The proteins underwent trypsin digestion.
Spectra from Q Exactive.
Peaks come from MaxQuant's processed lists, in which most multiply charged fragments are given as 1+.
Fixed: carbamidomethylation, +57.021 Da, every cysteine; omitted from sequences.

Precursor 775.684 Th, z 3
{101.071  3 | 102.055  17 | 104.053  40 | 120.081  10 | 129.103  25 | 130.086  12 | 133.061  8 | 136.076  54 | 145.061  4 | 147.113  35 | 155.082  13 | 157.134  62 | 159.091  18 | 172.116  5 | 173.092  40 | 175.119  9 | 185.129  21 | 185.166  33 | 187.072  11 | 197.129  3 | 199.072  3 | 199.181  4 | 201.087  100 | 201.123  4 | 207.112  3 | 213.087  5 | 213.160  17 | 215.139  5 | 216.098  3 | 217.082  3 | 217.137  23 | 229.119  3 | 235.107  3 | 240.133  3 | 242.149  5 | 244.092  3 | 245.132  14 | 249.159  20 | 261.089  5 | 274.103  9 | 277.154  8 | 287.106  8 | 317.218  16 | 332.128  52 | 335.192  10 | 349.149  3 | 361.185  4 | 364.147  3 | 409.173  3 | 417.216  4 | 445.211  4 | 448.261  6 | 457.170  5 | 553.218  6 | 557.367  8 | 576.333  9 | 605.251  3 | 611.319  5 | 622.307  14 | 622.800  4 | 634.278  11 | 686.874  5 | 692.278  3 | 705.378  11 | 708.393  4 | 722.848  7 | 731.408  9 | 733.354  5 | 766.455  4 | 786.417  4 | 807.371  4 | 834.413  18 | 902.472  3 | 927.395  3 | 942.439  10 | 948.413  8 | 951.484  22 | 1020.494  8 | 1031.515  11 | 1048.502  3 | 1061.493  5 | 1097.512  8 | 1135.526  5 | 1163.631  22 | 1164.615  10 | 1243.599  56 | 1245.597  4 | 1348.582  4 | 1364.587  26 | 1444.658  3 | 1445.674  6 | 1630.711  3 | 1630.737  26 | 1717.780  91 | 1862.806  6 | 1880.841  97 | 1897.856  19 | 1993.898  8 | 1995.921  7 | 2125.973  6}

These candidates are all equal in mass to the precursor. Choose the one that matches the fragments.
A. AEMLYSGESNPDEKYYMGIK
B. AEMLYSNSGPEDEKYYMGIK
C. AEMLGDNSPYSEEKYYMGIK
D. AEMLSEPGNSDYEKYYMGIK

Pick A, AEMLYSGESNPDEKYYMGIK. The counts of b and y ions that match are 17 for A, 13 for B, 11 for C and 11 for D.

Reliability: 99%
What each peak is:
  147.113 y1
  317.218 y3
  448.261 y4
  611.319 y5
  902.472 y7
  1031.515 y8
  1243.599 y10
  622.307 y10^2+
  1444.658 y12
  722.848 y12^2+
  1630.737 y14
  1717.780 y15
  1880.841 y16
  1993.898 y17
  201.087 b2
  332.128 b3
  445.211 b4
  129.103 y1-H2O
  130.086 y1-NH3
  807.371 y14-NH3^2+
  1862.806 y16-H2O
  173.092 a2
  417.216 a4
  145.061 int(SG)
  187.072 int(GE)
  199.072 int(ES-H2O)
  213.087 int(PD)
  217.082 int(ES)
  217.137 int(ML-CO)
  245.132 int(ML)
  249.159 int(LY-CO)
  261.089 int(EM)
  274.103 int(SGE)
  277.154 int(LY)
  102.055 imm. E
  104.053 imm. M
  136.076 imm. Y